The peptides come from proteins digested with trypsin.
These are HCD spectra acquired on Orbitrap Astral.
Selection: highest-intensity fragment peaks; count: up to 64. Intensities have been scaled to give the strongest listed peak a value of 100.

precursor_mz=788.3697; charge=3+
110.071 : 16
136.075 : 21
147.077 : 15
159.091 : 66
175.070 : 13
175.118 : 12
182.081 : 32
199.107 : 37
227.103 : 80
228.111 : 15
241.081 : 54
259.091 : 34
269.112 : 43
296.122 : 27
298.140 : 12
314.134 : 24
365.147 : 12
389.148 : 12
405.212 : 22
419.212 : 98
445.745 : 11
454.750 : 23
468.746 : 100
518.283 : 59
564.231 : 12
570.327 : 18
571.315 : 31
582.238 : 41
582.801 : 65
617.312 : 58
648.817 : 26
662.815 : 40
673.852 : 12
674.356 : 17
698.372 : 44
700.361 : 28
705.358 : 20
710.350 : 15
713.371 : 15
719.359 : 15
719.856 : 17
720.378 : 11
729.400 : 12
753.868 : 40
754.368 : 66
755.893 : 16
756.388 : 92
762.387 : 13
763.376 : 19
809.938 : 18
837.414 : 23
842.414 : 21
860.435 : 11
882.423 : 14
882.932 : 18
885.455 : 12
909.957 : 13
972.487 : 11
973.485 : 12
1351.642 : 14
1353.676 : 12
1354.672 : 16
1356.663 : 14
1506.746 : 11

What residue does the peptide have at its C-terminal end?
Residue: tyrosine (Y).

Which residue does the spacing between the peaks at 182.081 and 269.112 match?
With a residue mass of 87.032, serine (S) matches the gap of 87.031.

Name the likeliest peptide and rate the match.
(+304.21)-EHEHVVEC(+57.02)ISWAPESSY
Assignment confidence: 99%

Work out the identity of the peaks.
imm H = 110.071, imm Y = 136.075, int(SS-CO) = 147.077, imm W = 159.091, int(SS) = 175.070, y1+ = 182.081, int(PE-CO) = 199.107, int(PE) = 227.103, y2+ = 269.112, int(PES-H2O) = 296.122, int(APE) = 298.140, int(PES) = 314.134, int(VEC(+57.02)) = 389.148, b4++ = 419.212, b5++ = 468.746, b6++ = 518.283, y5-H2O+ = 564.231, b2+ = 571.315, y5+ = 582.238, b7++ = 582.801, b8++ = 662.815, b3+ = 700.361, b9-H2O++ = 710.350, b9++ = 719.359, b9++ iso1 = 719.856, b10-H2O++ = 753.868, b10-H2O++ iso1 = 754.368, b4+ = 837.414, b12-H2O++ = 882.423, b10-H2O+ = 1506.746

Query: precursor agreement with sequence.
That is an error of +0.5 ppm, since the calculated m/z is 788.3693.

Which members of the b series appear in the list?
b2, b3, b4, b5, b6, b7, b8 and b9.

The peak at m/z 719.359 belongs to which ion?
m/z 719.359 is labelled b9++, which refers to the first 9 residues (EHEHVVECI), charge 2+.

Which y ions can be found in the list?
y1, y2 and y5.